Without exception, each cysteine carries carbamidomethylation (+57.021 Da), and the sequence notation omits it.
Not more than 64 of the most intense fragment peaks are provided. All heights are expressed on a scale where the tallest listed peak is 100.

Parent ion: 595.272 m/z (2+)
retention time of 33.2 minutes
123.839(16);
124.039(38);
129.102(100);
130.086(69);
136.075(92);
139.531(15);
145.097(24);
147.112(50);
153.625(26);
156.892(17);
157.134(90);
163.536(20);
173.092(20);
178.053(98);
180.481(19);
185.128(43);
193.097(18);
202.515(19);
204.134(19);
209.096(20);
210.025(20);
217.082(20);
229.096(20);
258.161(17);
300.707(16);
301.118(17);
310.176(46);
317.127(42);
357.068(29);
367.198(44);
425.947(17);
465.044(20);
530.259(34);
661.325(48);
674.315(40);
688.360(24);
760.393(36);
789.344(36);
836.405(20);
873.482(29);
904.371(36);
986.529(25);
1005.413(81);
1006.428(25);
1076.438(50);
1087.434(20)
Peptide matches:
* IATDDGSYGYK [99%]
Theoretical neutral mass: 1188.5299 Da; Matched intensity: 54%; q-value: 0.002
Interpreted peaks:
y1-H2O	129.102
imm. Y	136.075
a2	157.134
y9	1005.413
y1-NH3	130.086
y10	1076.438
y1	147.112
y2	310.176
y3	367.198
b2	185.128
y6	674.315
y7	789.344
y8	904.371
y4	530.259
AT-CO internal	145.097
TD internal	217.082
AT internal	173.092

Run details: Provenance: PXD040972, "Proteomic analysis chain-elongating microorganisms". Sample details: organism: Clostridium kluyveri-dominated enrichment culture; material: cell pellet; medium: mineral medium. The protease used was trypsin. Instrument: Q Exactive; fragmentation: HCD.